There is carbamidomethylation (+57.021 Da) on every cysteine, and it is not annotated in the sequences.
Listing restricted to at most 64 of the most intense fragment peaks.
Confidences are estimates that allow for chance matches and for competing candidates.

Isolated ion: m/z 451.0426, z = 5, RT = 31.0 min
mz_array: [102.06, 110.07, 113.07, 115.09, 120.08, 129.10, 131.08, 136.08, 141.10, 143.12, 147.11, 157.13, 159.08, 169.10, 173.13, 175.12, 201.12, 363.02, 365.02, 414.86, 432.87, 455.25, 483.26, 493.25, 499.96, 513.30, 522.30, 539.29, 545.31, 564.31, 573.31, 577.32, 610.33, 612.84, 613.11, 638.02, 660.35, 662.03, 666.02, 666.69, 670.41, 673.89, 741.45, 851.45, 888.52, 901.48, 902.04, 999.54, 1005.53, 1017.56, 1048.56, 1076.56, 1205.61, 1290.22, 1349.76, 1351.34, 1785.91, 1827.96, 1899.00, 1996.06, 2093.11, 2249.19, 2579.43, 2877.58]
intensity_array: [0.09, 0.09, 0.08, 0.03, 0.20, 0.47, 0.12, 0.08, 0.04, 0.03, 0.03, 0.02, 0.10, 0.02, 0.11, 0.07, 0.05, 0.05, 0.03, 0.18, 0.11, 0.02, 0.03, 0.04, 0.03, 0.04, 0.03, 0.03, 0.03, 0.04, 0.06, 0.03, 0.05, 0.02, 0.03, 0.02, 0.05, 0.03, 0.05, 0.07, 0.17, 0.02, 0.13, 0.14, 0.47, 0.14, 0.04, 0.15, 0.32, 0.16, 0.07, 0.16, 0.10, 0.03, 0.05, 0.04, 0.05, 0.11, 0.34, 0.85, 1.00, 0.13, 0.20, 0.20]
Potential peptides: {"GTPPAFNRPAPGAEFAPNKRR": 0.99}
PTMs: none | Chemical formula: C100H155N33O27 | Precursor mass error: -0.2 ppm | Intensity explained: 54% | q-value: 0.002 | From protein: Non-POU domain-containing octamer-binding protein (Nono, Q99K48) | Species: Mus musculus | Measured neutral mass: 2250.177 Da
Assignments: 2093.11: y19 | 1996.06: y18 | 888.52: y7 | 1899.00: y17 | 120.08: imm F | 670.41: y5 | 1017.56: y8 | 999.54: y8-H2O | 741.45: y6 | 131.08: a2 | 1827.96: y16 | 159.08: b2 | 102.06: imm E | 175.12: y1 | 573.31: y10++ | 666.02: y18+++ | 141.10: internal PA-CO | 564.31: y10-H2O++ | 169.10: internal PA

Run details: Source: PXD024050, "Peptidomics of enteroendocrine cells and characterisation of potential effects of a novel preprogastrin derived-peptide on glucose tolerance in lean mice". Organism of origin: Mus musculus. The peptides were measured without protease digestion. The mass spectrometer was Q Exactive.